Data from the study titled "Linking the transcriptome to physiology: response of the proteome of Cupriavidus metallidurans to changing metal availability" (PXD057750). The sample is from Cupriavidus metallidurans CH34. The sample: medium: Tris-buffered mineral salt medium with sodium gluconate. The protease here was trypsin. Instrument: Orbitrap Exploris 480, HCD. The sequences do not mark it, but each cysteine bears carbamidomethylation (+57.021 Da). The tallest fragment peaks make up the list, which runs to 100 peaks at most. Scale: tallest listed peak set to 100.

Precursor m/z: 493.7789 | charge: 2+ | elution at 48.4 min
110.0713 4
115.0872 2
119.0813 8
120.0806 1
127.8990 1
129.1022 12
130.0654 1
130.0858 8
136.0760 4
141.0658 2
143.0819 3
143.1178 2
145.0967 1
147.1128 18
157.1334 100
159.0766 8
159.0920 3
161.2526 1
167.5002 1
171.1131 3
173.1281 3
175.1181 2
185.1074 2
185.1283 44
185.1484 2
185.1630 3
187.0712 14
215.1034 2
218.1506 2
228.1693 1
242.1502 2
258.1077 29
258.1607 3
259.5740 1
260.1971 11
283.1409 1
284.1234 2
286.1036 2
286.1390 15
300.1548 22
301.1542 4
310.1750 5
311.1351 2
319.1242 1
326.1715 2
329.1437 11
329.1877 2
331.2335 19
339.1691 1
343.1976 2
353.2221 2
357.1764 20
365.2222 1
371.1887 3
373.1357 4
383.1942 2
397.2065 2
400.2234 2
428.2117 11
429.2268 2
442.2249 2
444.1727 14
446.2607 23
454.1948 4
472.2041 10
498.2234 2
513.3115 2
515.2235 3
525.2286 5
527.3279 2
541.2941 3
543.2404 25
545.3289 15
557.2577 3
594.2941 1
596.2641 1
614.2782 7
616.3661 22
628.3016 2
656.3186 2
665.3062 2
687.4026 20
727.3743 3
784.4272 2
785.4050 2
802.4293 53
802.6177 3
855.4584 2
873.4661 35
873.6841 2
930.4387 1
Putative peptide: LADAAVDAIK
Posterior probability: 99%
Elemental formula: C43H75N11O15
Precursor mass error: -1.2 ppm
Explained intensity: 73%
Bonds covered: 9 of 9
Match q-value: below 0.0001
Protein match: Dihydroxy-acid dehydratase (ilvD, Q1LJJ9)
Residues: 57-66
Residues whose order the peaks leave open: none
Identified fragments: a2 (157.1334), y8 (802.4293), b2 (185.1283), y9 (873.4661), int(ADA) (258.1077), y4 (446.2607), y6 (616.3661), b3 (300.1548), int(DAAV) (357.1764), y7 (687.4026), y3 (331.2335), y1 (147.1128), int(AVD) (286.1390), y5 (545.3289), int(AD) (187.0712), y1-H2O (129.1022), int(ADAA) (329.1437), y2 (260.1971), int(AD-CO) (159.0766), y1-NH3 (130.0858), int(AV) (171.1131), b6 (541.2941), int(AA) (143.0819), b4 (371.1887), b7 (656.3186), int(VD) (215.1034), a4 (343.1976), int(AV-CO) (143.1178), y8-NH3 (785.4050), int(AA-CO) (115.0872), int(AAV) (242.1502), y9-H2O (855.4584), b5 (442.2249)